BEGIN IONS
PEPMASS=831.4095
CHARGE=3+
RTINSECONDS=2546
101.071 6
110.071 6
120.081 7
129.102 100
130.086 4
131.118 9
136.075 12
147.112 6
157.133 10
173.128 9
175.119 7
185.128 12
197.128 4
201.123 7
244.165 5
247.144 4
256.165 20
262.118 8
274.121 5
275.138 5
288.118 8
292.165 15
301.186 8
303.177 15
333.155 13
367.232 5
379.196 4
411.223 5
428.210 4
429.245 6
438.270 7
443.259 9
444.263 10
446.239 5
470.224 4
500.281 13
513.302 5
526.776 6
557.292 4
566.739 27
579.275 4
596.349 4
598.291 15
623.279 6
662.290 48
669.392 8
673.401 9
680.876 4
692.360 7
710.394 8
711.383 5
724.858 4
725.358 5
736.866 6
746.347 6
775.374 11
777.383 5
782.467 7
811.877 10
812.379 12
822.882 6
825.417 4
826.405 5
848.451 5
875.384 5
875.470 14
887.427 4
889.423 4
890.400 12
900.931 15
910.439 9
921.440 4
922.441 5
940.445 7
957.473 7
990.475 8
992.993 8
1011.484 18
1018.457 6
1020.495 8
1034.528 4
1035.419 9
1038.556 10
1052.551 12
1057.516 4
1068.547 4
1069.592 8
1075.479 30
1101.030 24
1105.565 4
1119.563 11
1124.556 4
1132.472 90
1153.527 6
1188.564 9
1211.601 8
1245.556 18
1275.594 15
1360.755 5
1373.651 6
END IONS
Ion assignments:
| m/z | ion |
|---|---|
| 147.11 | y1 |
| 244.17 | y2 |
| 301.19 | y3 |
| 429.25 | y4 |
| 500.28 | y5 |
| 746.35 | y7 |
| 875.38 | y8 |
| 1035.42 | y9 |
| 1132.47 | y10 |
| 566.74 | y10 2+ |
| 1245.56 | y11 |
| 623.28 | y11 2+ |
| 1373.65 | y12 |
| 736.87 | y13 2+ |
| 822.88 | y15 2+ |
| 900.93 | y17 2+ |
| 957.47 | y18 2+ |
| 992.99 | y19 2+ |
| 1057.52 | y20 2+ |
| 1101.03 | y21 2+ |
| 292.17 | b2 |
| 379.20 | b3 |
| 579.28 | b5 |
| 692.36 | b6 |
| 848.45 | b8 |
| 1020.50 | b10 |
| 1119.56 | b11 |
| 1360.76 | b13 |
| 680.88 | b13 2+ |
| 129.10 | y1-H2O |
| 130.09 | y1-NH3 |
| 275.14 | b2-NH3 |
| 288.12 | int SEA |
| 101.07 | imm. Q |
| 136.08 | imm. Y |
Sequences that fit:
1. YKSEALGVGDVKLPC[Carbamidomethyl]EMDAQGPK (confident, 99%)
Mods: carbamidomethylation on C15
Error: -0.8 ppm
Matched intensity: 45%
Protein: Testin (TES, Q9UGI8)
Protein positions: 182-204
Species: Homo sapiens
Precursor neutral mass: 2491.207 Da
Order not shown by the fragments: Y1-K2, G7-V8, G9-D10, M17-D18

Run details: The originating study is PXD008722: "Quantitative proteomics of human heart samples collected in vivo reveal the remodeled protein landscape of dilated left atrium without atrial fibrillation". The sample was obtained from Homo sapiens. Recorded for this sample: material: right atrium biopsy; clinical group: mitral valve regurgitation; fraction: 3. Protein cleavage by trypsin. Fragmentation was carried out by HCD, with Q Exactive as the instrument.